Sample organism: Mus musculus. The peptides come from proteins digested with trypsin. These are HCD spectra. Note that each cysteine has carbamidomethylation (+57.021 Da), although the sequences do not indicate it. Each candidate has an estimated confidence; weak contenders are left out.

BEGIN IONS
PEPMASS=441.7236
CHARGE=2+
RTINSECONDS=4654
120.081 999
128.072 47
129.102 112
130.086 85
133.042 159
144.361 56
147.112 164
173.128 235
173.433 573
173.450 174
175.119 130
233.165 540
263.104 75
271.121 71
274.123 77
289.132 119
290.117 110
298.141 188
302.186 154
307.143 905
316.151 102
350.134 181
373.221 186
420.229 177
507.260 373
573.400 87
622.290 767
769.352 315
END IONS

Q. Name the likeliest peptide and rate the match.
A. LFDSLCK, 0.99

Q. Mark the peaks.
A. y1 (147.11), y2 (307.14), y3 (420.23), y4 (507.26), y5 (622.29), y6 (769.35), y1-H2O (129.10), y1-NH3 (130.09), y2-H2O (289.13), y2-NH3 (290.12), a2 (233.17), FD internal (263.10), LC internal (274.12), DSL-H2O internal (298.14), DSL internal (316.15), FDS internal (350.13), imm F (120.08), imm C(cam) (133.04)

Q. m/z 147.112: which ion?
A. What appears at m/z 147.112 is y1, namely the last residue (K), charge 1+.

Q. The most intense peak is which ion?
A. The peak at m/z 120.081 is assigned to imm F, which represents the immonium ion of phenylalanine.